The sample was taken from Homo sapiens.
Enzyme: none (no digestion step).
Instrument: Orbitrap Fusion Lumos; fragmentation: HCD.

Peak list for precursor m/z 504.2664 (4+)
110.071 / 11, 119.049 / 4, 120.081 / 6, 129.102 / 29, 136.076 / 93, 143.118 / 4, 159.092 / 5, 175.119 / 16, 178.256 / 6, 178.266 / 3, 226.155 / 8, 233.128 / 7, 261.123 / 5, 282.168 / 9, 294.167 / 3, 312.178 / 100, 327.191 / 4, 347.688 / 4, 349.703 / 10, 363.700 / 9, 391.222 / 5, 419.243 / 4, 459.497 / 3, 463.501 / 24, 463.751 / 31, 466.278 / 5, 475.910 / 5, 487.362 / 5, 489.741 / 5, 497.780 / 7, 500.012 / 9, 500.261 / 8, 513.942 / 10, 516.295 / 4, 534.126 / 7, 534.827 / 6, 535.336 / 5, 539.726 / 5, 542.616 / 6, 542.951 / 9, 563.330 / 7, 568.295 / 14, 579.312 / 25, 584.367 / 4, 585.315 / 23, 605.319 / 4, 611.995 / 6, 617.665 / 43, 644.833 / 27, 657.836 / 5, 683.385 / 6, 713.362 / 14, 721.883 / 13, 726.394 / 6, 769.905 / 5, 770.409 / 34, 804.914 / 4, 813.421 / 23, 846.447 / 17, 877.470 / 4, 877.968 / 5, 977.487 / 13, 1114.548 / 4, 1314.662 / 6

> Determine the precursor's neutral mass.
It is 2013.036 Da, since (m/z − 1.00728) × 4 gives that value.

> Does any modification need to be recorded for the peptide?
No modifications to list.

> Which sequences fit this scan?
YPKSLHMYANRLLDHR 99%

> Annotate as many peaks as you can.
mz,ion
110.071,imm. H
136.076,imm. Y
175.119,y1+
226.155,internal PK
233.128,a2+
261.123,b2+
294.167,y2-H2O+
312.178,y2+
327.191,y5++
363.700,b6++
463.501,y15++++
463.751,y15++++ isotope
466.278,internal KSLH
475.910,y11+++
497.780,y8++
500.012,precursor-NH3++++
500.261,precursor-NH3++++ isotope
542.616,y13+++
542.951,y13+++ isotope
563.330,internal PKSLH
568.295,b14+++
579.312,y9++
585.315,y14+++
617.665,y15+++
644.833,y10++
713.362,y11++
726.394,b6+
769.905,y12++
804.914,y13-NH3++
813.421,y13++
877.470,y14++
877.968,y14++ isotope